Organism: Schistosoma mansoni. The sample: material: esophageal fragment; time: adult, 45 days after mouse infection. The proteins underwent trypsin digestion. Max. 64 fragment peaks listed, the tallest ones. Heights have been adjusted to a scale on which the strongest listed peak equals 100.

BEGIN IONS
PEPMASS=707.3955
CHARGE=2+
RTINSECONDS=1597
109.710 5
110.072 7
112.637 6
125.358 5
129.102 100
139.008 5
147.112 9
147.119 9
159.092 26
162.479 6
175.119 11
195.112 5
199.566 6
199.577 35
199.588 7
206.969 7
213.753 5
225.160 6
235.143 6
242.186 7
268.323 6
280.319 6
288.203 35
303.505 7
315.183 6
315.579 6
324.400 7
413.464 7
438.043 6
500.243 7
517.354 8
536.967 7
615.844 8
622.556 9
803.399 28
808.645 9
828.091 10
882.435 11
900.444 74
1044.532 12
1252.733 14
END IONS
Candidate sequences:
1) LKQQINTANDLR [very likely, 90%]
Modified residues: none
Elemental formula: C59H104N20O20
Theoretical neutral mass: 1412.7736 Da
Matched intensity: 19%
Backbone bonds with an ion: 5 of 11
Observed mass: 1412.776 Da
Interpreted peaks: 175.119 y_1, 225.160 b_2-NH3, 242.186 b_2, 288.203 y_2, 500.243 y_4-NH3, 803.399 y_7, 1044.532 y_9